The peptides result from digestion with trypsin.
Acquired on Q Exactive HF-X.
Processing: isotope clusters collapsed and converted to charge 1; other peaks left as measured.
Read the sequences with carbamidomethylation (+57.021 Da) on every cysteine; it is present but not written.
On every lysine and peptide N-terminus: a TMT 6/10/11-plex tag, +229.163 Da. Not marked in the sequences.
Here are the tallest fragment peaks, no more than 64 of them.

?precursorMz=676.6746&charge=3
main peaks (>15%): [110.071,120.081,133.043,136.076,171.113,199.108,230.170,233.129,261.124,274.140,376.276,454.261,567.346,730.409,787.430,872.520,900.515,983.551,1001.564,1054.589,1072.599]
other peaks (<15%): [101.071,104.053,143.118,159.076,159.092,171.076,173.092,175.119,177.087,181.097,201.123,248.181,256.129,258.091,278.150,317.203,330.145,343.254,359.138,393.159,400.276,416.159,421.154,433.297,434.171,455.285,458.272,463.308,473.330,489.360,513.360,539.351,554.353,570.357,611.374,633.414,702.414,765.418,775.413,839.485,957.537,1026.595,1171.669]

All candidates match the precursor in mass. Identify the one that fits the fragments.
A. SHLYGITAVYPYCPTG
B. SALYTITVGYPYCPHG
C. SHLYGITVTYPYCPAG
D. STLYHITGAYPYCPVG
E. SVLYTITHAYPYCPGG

A = SHLYGITAVYPYCPTG.

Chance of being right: 99%
Labelled peaks: y2 (177.087) | y3 (274.140) | y4 (434.171) | b1 (317.203) | b2 (454.261) | b3 (567.346) | b4 (730.409) | b5 (787.430) | b6 (900.515) | b7 (1001.564) | b8 (1072.599) | b9 (1171.669) | y2-H2O (159.076) | y3-H2O (256.129) | y4-H2O (416.159) | b7-H2O (983.551) | b8-H2O (1054.589) | a3 (539.351) | a4 (702.414) | a6 (872.520) | internal GI-CO (143.118) | internal GI (171.113) | internal TA (173.092) | internal PT-H2O (181.097) | internal PT (199.108) | internal YP-CO (233.129) | internal CP (258.091) | internal YP (261.124) | internal CPT (359.138) | internal PYC (421.154) | H immonium (110.071) | C(cam) immonium (133.043) | Y immonium (136.076) | whole tag (230.170)